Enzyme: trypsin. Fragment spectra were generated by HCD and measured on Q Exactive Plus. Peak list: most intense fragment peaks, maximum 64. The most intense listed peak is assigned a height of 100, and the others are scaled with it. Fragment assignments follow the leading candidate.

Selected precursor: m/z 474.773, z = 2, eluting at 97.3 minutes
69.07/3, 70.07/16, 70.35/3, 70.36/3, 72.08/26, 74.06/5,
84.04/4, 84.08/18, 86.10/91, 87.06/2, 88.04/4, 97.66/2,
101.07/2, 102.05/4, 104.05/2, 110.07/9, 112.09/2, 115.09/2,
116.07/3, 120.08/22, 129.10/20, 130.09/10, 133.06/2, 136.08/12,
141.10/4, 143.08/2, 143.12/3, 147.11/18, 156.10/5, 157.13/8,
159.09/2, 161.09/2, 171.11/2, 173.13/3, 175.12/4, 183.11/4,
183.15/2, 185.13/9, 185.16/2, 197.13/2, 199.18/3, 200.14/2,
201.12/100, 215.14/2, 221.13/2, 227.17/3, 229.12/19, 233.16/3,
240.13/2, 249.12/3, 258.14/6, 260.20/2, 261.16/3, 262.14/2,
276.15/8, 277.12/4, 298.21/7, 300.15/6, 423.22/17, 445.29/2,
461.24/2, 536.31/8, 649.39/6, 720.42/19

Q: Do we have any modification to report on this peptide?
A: Yes, the following: deamidation on N1.

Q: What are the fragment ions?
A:
84.04	imm E-H2O
84.08	imm K-NH3
86.10	imm L/I
88.04	a1
102.05	imm E
120.08	imm F
129.10	y1-H2O
130.09	y1-NH3
147.11	y1
157.13	internal IA-CO
185.13	internal IA
199.18	internal LI-CO
201.12	a2
227.17	internal LI
229.12	b2
233.16	internal IF-CO
249.12	internal FE-CO
258.14	y2-H2O
261.16	internal IF
276.15	y2
277.12	internal FE
298.21	internal IAL
300.15	b3
423.22	y3
536.31	y4
649.39	y5
720.42	y6

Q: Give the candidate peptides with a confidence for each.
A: N[Deamidated]IALIFEK
Certainty: fairly high, 95%
Could also be: -

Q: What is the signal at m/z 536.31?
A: m/z 536.31 is labelled y4, which refers to the last 4 residues (IFEK), charge 1+.

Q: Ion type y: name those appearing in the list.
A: y1, y2, y3, y4, y5 and y6.